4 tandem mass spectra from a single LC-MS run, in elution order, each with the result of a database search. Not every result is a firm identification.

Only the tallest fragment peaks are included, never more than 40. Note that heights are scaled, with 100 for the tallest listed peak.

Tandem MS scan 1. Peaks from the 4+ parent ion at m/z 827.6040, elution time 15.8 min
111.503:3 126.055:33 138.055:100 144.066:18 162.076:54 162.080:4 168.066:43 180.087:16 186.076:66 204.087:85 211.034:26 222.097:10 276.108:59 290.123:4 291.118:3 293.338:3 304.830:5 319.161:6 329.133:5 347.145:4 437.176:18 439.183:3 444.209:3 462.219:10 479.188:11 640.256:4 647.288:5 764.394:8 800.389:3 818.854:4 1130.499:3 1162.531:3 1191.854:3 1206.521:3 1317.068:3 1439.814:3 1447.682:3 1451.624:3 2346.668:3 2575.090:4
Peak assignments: none
Leading candidate: no confident match
Precursor neutral mass: 3306.387 Da

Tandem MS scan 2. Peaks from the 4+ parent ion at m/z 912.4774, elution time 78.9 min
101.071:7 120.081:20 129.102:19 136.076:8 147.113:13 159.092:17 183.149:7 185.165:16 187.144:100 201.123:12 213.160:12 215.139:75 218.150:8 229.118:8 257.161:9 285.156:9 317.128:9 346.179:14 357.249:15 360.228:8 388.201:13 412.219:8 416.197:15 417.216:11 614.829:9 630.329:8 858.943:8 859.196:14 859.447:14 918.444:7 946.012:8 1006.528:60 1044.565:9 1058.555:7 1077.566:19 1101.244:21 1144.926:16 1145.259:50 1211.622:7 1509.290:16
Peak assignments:
y1 147.113
y3 357.249
y16++ 946.012
y21++ 1211.622
y28++ 1509.290
y28+++ 1006.528
y30+++ 1058.555
y31+++ 1077.566
y32+++ 1101.244
y33+++ 1144.926
y33++++ 858.943
b2 215.139
b3 346.179
b4 417.216
b7 630.329
y1-H2O 129.102
a2 187.144
TV internal 201.123
LD internal 229.118
AGGV internal 285.156
MAGG internal 317.128
PATAA internal 412.219
imm. F 120.081
imm. Y 136.076
y33++++ 13C 859.196
y33++++ 13C2 859.447
y33+++ 13C 1145.259
Leading candidate: TIMAGGVPATAAALDTVTDKPLKPDSDETFIYPIK (prob. 0.90)
Bonds covered: 9 of 34 | Precursor neutral mass: 3645.880 Da

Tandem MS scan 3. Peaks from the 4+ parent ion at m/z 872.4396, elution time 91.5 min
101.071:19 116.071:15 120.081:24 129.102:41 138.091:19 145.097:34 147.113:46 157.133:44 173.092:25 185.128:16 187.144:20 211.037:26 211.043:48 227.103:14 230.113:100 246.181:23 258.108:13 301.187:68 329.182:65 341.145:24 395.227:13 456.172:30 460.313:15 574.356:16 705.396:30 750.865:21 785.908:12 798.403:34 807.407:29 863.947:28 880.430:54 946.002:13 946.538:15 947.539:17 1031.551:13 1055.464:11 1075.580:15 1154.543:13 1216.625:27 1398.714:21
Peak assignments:
y1 147.113
y2 246.181
y4 460.313
y5 574.356
y6 705.396
y8 946.538
y9 1075.580
y15++ 880.430
b2 173.092
b3 230.113
b4 329.182
b14++ 750.865
b15++ 807.407
b16++ 863.947
y1-H2O 129.102
b15-H2O++ 798.403
a2 145.097
a4 301.187
QE internal 258.108
PDQ internal 341.145
PDQD internal 456.172
imm. Q 101.071
y8 13C 947.539
Leading candidate: TAGVPIDDKEMELTLIPDQDTQEQIMNTIVK via the M+1 peak (prob. 0.65); else TAGVPIDDNEM(+15.99)KLTLIPDQDTQEQIMNTIVK (prob. 0.20)
Another sequence also explains some of the peaks.
Precursor neutral mass: 3485.729 Da (M+1 peak)

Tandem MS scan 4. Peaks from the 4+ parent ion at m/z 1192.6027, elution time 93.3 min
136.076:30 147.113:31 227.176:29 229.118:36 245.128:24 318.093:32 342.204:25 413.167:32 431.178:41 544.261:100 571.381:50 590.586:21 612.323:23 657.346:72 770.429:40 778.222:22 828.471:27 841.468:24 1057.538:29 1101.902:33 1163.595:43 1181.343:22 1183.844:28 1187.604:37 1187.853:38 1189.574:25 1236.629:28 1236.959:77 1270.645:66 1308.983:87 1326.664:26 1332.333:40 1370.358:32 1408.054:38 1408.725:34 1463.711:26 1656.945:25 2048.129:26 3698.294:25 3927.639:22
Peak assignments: none
Leading candidate: not identified
Precursor neutral mass: 4766.382 Da

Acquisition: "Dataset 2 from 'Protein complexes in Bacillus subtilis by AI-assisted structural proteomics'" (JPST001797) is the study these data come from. The sample was prepared from Bacillus subtilis subsp. subtilis str. 168. Recorded for this sample: strain: 168; material: cell debris (insoluble fraction); treatment: in-cell crosslinking with DSSO; fraction: SCX 4. Proteins were subjected to digestion with trypsin. The instrument in this experiment was Q Exactive HF.